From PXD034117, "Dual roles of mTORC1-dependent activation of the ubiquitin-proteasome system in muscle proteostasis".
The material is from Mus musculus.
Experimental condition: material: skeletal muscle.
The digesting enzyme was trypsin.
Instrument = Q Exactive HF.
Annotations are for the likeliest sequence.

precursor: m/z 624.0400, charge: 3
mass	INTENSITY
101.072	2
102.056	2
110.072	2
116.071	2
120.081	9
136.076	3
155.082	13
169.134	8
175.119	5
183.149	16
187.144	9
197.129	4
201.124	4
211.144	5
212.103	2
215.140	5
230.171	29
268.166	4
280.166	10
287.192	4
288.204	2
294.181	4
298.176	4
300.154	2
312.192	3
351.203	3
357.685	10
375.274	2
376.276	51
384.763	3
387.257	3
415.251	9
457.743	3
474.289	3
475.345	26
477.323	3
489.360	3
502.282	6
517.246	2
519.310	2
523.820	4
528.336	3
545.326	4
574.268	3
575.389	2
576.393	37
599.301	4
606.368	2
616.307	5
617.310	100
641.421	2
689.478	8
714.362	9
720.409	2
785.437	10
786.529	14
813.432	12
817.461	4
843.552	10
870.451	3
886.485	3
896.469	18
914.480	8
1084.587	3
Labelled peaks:
  376.28 y1
  475.35 y2
  576.39 y3
  689.48 y4
  786.53 y5
  843.55 y6
  287.19 b1
  415.25 b2
  502.28 b3
  617.31 b4
  714.36 b5
  813.43 b6
  914.48 b7
  1084.59 b9
  384.76 y5-H2O++
  599.30 b4-H2O
  896.47 b7-H2O
  387.26 a2
  474.29 a3
  785.44 a6
  886.49 a7
  155.08 internal GP
  169.13 internal PV-CO
  183.15 internal PL-CO
  187.14 internal TI-CO
  197.13 internal PV
  201.12 internal VT
  211.14 internal PL
  215.14 internal TI
  268.17 internal IGP
  280.17 internal PVT-H2O
  294.18 internal PLT-H2O
  298.18 internal PVT
  312.19 internal PLT
  101.07 imm. Q
  230.17 whole tag
Candidates:
1. (+229.16)-GQSDPVTIGPLTVK(+229.16) (99%)
Mods: a TMT 6/10/11-plex tag on the N-terminus and a TMT 6/10/11-plex tag on K14
Formula: C78[13C]8H146N18[15N]2O25
Calculated monoisotopic mass: 1869.0977 Da
Precursor error: +0.2 ppm
Explained intensity: 83%
Backbone bonds with an ion: 13 of 13
Source protein: Titin (Ttn, A2ASS6)
Position in protein: 29331-29344
Measured neutral mass: 1869.098 Da
Order not fixed by the main ion series: none